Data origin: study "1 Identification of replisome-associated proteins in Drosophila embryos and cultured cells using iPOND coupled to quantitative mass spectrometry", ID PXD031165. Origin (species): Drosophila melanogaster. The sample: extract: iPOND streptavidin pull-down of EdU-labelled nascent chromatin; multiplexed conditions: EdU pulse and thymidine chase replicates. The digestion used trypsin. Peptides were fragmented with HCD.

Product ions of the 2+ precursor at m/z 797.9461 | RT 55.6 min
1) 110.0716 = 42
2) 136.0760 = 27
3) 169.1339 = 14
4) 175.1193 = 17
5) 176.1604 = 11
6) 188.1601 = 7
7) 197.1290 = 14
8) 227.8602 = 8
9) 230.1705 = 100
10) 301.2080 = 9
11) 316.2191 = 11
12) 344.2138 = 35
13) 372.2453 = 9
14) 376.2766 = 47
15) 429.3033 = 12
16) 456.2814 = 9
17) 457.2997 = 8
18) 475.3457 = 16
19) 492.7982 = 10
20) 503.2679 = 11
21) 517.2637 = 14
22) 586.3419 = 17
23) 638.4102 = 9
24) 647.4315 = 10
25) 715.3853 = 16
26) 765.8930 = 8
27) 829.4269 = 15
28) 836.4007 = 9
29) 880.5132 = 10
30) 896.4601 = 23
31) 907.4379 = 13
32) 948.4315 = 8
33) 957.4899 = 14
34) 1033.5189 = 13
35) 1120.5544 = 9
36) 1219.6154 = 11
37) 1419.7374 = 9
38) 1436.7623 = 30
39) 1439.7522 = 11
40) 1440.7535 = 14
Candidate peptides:
1. [TMT6plex]-NIEENQYVK[TMT6plex]: secure
Calculated monoisotopic mass: 1593.8768 Da; Share of listed intensity explained: 53%; Backbone bonds with an ion: 8 of 8; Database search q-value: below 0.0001; Taxon: Drosophila melanogaster
Assigned peaks: 136.0760 = imm. Y | 230.1705 = cleaved tag | 316.2191 = a1 | 344.2138 = b1 | 376.2766 = y1 | 429.3033 = a2 | 457.2997 = b2 | 475.3457 = y2 | 586.3419 = b3 | 638.4102 = y3 | 715.3853 = b4 | 829.4269 = b5 | 880.5132 = y5 | 957.4899 = b6 | 1120.5544 = b7 | 1219.6154 = b8